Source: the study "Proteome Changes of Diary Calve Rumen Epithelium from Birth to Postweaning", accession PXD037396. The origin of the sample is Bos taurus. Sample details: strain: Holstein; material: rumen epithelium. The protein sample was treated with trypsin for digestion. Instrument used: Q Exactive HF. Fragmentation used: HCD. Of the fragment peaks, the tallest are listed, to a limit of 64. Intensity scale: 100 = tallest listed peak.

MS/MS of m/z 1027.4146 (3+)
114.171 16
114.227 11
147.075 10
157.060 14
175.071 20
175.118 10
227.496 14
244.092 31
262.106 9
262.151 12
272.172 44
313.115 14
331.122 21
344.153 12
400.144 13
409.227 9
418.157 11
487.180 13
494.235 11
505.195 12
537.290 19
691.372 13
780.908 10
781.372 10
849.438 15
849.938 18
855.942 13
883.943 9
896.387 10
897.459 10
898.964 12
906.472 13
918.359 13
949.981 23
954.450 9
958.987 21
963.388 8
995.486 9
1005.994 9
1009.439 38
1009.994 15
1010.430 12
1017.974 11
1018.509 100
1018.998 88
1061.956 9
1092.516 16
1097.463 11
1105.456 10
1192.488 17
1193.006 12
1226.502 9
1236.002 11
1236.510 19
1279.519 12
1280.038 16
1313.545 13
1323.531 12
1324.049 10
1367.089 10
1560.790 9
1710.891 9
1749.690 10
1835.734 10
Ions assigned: 175.118 = y1; 272.172 = y2; 409.227 = y3; 537.290 = y4; 781.372 = y6; 896.387 = y7; 1097.463 = y9; 1226.502 = y10; 1313.545 = y11; 1835.734 = y17; 918.359 = y17++; 1061.956 = y20++; 1105.456 = y21++; 1192.488 = y23++; 1236.002 = y24++; 1279.519 = y25++; 175.071 = b2; 262.106 = b3; 157.060 = b2-H2O; 244.092 = b3-H2O; 331.122 = b4-H2O; 418.157 = b5-H2O; 505.195 = b6-H2O; 1749.690 = b20-H2O; 147.075 = a2; 1236.510 = y24++ isotope
Matches:
1) SSSSSSSSSSSSSLSSSSSSSENSDEDQHPR | 0.98
Modifications: none
Theoretical neutral mass: 3079.2206 Da
Precursor mass error: +0.4 ppm
Explained intensity: 36%
From protein: Transmembrane protein 40 (TMEM40, G3X8F9)
Organism: Bos taurus
Order not shown by the fragments: S12-L14, N23-S24, E26-D27